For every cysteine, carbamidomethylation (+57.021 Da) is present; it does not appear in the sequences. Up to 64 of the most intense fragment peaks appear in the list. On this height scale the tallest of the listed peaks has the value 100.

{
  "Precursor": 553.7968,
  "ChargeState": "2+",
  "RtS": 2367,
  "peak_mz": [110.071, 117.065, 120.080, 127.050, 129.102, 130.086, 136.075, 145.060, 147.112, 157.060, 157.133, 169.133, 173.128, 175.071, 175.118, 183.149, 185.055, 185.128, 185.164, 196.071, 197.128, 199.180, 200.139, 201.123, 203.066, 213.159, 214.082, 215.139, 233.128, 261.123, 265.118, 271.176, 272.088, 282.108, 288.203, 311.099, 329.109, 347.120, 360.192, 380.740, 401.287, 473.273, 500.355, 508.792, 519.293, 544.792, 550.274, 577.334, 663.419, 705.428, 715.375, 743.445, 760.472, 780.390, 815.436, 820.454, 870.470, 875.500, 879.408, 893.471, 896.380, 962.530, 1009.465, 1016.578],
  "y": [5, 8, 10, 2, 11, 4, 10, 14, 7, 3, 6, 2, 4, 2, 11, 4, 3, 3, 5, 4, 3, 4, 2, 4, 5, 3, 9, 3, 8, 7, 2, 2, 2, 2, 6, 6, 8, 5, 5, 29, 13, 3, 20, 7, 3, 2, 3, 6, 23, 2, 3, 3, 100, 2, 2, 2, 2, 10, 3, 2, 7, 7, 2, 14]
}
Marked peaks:
- y1 +R, 175.118
- y2 +L, 288.203
- y3 +I, 401.287
- y4 +V, 500.355
- y5 +Y, 663.419
- y6 +P, 760.472
- y6 2+, 380.740
- y7 +D, 875.500
- y8 +S, 962.530
- b2 +GS, 145.060
- b4 +SD, 347.120
- y2-NH3, 271.176
- y6-NH3, 743.445
- b2-H2O, 127.050
- b3-H2O, 214.082
- b4-H2O, 329.109
- a2, 117.065
- precursor-H2O 2+, 544.792
- int. SS-H2O, 157.060
- int. SS, 175.071
- int. SD-H2O, 185.055
- int. VI-CO, 185.164
- int. SD, 203.066
- int. VI, 213.159
- int. PY-CO, 233.128
- int. PY, 261.123
- int. PYV, 360.192
- int. PYVI, 473.273
- immonium Y, 136.075
Best hit: GSSDPYVILR, 99%
Molecular formula: C49H79N13O16; Precursor error: +2.1 ppm; Explained intensity: 69%; Bonds covered: 8 of 9; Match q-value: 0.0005; Stretches of unproven order: G1-S2

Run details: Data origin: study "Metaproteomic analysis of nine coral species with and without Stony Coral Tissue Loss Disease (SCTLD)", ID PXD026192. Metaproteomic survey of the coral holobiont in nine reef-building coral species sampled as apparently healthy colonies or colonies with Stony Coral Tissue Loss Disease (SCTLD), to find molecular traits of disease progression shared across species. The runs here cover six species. Conditions of this sample: organism: Meandrina meandrites; material: coral nubbin (tissue with skeleton). Proteolysis was carried out with trypsin. Spectra were acquired on Orbitrap Fusion Lumos.